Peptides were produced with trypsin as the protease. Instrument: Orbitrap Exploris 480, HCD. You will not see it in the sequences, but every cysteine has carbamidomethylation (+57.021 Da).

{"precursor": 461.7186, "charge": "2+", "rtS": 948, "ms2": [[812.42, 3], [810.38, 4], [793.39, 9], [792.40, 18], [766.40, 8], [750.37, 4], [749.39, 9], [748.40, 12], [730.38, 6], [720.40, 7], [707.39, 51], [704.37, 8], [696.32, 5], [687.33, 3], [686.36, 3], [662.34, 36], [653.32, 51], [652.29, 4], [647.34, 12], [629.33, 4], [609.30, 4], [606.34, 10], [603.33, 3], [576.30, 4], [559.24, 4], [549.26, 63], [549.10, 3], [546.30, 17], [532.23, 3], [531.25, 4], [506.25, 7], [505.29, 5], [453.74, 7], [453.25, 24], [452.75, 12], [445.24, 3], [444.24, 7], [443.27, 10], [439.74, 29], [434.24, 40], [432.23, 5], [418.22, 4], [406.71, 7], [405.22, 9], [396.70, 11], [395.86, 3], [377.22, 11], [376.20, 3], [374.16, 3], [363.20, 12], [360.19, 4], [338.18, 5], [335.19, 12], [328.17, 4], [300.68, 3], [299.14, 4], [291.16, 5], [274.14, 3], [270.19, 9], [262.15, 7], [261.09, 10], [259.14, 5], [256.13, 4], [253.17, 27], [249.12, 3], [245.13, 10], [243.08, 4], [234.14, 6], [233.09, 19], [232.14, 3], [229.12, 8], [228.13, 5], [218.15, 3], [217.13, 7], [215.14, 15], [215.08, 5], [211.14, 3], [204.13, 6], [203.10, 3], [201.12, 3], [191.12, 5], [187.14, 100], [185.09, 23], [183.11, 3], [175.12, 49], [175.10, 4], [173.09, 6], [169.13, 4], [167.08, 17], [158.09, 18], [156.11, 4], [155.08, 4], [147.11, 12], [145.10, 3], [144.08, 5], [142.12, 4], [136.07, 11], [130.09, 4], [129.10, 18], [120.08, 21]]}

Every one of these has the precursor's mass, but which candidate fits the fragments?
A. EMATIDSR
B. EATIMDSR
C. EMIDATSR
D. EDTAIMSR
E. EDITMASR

Answer C: EMIDATSR. b and y ion matches: 5 for A, 3 for B, 8 for C, 3 for D and 3 for E.

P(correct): 99%
What each peak is:
y1-NH3	158.09
y1	175.12
a2	233.09
b2-H2O	243.08
y2-NH3	245.13
b2	261.09
y2	262.15
y3	363.20
y4	434.24
y5-H2O	531.25
y5-NH3	532.23
y5	549.26
y6	662.34
y7	793.39